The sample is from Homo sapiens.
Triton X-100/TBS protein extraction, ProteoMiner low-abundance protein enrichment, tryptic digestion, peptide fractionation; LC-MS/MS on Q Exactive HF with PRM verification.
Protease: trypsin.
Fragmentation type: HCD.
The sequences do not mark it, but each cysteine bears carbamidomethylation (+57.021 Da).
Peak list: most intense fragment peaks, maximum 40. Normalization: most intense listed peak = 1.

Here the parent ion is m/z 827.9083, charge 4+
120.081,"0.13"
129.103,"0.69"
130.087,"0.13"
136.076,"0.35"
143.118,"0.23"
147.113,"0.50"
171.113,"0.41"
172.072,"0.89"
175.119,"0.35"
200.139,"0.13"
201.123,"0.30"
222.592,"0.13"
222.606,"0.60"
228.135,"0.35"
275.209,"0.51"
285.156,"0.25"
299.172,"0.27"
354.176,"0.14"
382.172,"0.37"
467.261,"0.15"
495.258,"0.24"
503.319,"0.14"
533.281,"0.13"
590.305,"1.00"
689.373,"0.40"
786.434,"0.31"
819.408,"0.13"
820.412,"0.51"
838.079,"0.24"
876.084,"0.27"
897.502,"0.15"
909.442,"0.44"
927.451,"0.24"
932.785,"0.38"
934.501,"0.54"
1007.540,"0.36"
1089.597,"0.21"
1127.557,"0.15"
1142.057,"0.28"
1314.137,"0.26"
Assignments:
147.113 → y1
275.209 → y2
503.319 → y4
689.373 → y6
786.434 → y7
838.079 → y22+++
1314.137 → y23++
909.442 → y24+++
172.072 → b2
285.156 → b3
129.103 → y1-H2O
130.087 → y1-NH3
897.502 → y8-NH3
382.172 → b5-NH3
495.258 → b6-NH3
228.135 → internal-LGG
299.172 → internal-GGIA
Interpretation: GNLGGIAVDDISIN[Deamidated]NHISQEDCAKPADLDKK
Chance of being right: 0.30
Could also be: GNLGGIAVDDISINN[Deamidated]HISQEDCAKPADLDKK (0.30); GNLGGIAVDDISINNHISQ[Deamidated]EDCAKPADLDKK (0.15); GNLGGIAVDDISINNHISQEDCAKPADLDKK as its M+1 isotope (0.10)
Protein match: Neuropilin-1 (NRP1, O14786)
Precursor neutral mass: 3307.604 Da